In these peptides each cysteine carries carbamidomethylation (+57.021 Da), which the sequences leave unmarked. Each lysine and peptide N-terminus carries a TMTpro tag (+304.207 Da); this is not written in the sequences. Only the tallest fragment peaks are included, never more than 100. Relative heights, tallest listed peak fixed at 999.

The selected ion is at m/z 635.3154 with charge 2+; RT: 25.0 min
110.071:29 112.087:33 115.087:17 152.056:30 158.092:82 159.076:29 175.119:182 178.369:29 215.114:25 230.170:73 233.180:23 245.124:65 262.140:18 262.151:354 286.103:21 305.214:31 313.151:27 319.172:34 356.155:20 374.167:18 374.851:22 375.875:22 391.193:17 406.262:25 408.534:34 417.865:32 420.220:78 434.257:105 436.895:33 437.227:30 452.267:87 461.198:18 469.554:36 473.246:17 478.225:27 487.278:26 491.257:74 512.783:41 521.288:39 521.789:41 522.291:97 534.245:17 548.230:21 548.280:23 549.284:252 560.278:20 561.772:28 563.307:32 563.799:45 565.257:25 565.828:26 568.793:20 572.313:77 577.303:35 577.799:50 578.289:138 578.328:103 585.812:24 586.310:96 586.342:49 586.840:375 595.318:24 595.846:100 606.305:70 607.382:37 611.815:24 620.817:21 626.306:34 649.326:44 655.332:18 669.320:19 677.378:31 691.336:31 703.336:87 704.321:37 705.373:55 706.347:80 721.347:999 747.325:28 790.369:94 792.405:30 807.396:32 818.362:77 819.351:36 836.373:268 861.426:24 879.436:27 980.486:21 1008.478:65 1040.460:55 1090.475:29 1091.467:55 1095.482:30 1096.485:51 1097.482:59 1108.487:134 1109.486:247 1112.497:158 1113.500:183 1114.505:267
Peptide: EN(+0.98)GVSSESR - high
PTMs: deamidation on N2
Elemental formula: C44[13C]7H85N13[15N]2O22
Calculated mass: 1268.6169 Da
Precursor mass error: -0.5 ppm
Share of listed intensity explained: 44%
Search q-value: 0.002
Species: Mus musculus
Peak assignments: y7 (721.347), y2 (262.151), y8 (836.373), b2 (549.284), y1 (175.119), b1 (434.257), y7-H2O (703.336), y1-NH3 (158.092), y8-H2O (818.362), b3 (606.305), b7 (1008.478), y2-NH3 (245.124), b4 (705.373), a2 (521.288), y7-NH3 (704.321), y8-NH3 (819.351), precursor-H2O(2+) (626.306), imm. R-NH3 (112.087), cleaved tag (305.214), a4 (677.378), b5 (792.405), b6 (879.436), y4 (478.225), y5 (565.257), a1 (406.262), b6-H2O (861.426), y5-NH3 (548.230), a7 (980.486), y3-NH3 (374.167), y4-NH3 (461.198), y3 (391.193)

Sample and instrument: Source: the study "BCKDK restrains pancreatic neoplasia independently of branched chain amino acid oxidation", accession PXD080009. Sample from Mus musculus. Sample conditions: material: pancreas tissue; extract: phosphopeptide enrichment (Fe-NTA). Proteins were subjected to digestion with trypsin. Peptides were fragmented with HCD and the spectra were recorded on Orbitrap Fusion Lumos.